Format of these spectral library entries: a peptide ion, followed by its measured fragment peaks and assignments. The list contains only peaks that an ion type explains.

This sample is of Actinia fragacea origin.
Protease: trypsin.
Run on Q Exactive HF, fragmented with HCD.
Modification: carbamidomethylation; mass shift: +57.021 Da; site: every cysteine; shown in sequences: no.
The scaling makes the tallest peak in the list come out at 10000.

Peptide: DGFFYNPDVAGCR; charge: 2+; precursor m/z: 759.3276
120.081   10000 (imm(F))
136.076   1953 (imm(Y))
175.119   1047 (y1)
320.125   4268 (b3)
392.171   710 (y3)
463.208   1288 (y4)
467.194   540 (b4)
562.277   2656 (y5)
677.302   509 (y6)
774.356   7847 (y7)
871.372   586 (y8-NH3)
888.396   4060 (y8)
1051.462   3706 (y9)
1198.528   1395 (y10)
Match confidence: near certain, 99%

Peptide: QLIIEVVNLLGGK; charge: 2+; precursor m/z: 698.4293
147.112   805 (y1)
199.180   1866 (int(LI-CO))
204.133   1188 (y2)
214.154   9912 (a2)
215.138   877 (int(IE-CO))
224.138   5337 (b2-H2O)
225.122   975 (b2-NH3)
227.174   1279 (int(LI))
242.149   8291 (b2)
243.133   2023 (int(IE))
261.154   4170 (y3)
327.202   797 (int(VNL))
337.221   2776 (b3-H2O)
338.205   2839 (b3-NH3)
342.201   731 (int(IEV))
355.232   5439 (b3)
356.213   715 (int(IIE))
374.238   3396 (y4)
451.289   1289 (b4-NH3)
487.321   1687 (y5)
579.347   1359 (b5-H2O)
601.363   3586 (y6)
689.423   4104 (precursor-H2O^2)
700.431   4595 (y7)
799.499   4854 (y8)
891.527   1089 (b8-H2O)
910.528   865 (y9-H2O)
928.541   10000 (y9)
1041.625   9170 (y10)
1154.709   5879 (y11)
Match confidence: near certain, 99%